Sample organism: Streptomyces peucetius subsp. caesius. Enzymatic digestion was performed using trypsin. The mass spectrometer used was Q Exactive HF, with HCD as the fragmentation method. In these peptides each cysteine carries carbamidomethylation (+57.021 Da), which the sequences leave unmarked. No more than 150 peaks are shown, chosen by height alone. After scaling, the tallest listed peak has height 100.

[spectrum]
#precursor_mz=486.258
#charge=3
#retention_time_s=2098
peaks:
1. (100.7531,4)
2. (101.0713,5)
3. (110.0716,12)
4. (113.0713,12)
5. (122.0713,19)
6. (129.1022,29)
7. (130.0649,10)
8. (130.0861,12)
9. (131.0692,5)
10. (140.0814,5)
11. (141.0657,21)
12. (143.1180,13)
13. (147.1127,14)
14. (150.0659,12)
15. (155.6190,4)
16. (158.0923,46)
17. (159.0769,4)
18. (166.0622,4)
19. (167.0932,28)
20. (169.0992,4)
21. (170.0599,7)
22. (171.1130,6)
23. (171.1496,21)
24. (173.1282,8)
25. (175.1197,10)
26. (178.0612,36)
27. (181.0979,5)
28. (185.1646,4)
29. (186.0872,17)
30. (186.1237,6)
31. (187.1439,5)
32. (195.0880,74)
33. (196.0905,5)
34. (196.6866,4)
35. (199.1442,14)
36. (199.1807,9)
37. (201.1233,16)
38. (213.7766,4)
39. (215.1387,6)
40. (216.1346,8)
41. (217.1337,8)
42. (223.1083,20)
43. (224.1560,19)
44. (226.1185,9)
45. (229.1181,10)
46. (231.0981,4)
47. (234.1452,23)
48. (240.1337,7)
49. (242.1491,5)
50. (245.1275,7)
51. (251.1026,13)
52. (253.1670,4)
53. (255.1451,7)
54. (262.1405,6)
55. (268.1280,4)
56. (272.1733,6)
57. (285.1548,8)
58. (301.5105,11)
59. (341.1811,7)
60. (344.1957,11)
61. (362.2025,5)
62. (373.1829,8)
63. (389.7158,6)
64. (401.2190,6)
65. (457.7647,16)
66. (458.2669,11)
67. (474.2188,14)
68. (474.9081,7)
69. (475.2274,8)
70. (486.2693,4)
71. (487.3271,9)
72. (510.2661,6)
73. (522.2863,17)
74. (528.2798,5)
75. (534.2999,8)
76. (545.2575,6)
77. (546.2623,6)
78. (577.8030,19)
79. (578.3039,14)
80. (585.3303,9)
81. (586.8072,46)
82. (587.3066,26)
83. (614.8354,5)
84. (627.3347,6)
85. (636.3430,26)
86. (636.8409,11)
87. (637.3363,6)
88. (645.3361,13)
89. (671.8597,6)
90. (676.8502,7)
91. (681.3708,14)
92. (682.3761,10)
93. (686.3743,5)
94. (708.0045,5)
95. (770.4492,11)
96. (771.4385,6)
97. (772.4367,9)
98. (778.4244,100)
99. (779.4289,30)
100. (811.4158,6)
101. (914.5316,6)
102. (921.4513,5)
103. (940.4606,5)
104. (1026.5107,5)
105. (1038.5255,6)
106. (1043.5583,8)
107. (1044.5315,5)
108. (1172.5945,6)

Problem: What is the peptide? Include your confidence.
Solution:
1) NAVEEIRPWQSK: 99%

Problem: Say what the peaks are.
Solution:
ion	m/z
Q immonium	101.0713
y1-H2O	129.1022
y1-NH3	130.0861
y1	147.1127
a2	158.0923
b2	186.0872
y2-H2O	216.1346
y2	234.1452
b3-NH3	268.1280
b3	285.1548
y3-H2O	344.1957
y3	362.2025
y6(2+)	401.2190
y7(2+)	457.7647
y7(2+) iso1	458.2669
y8(2+)	522.2863
int EEIR	528.2798
y9-H2O(2+)	577.8030
y9-H2O(2+) iso1	578.3039
y9(2+)	586.8072
y9(2+) iso1	587.3066
y10(2+)	636.3430
y10(2+) iso1	636.8409
y5	645.3361
y11(2+)	671.8597
y8	1043.5583

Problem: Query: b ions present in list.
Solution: b2 and b3.

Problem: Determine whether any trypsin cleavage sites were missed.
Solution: No, none.

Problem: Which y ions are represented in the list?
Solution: y1, y2, y3, y5, y6, y7, y8, y9, y10 and y11.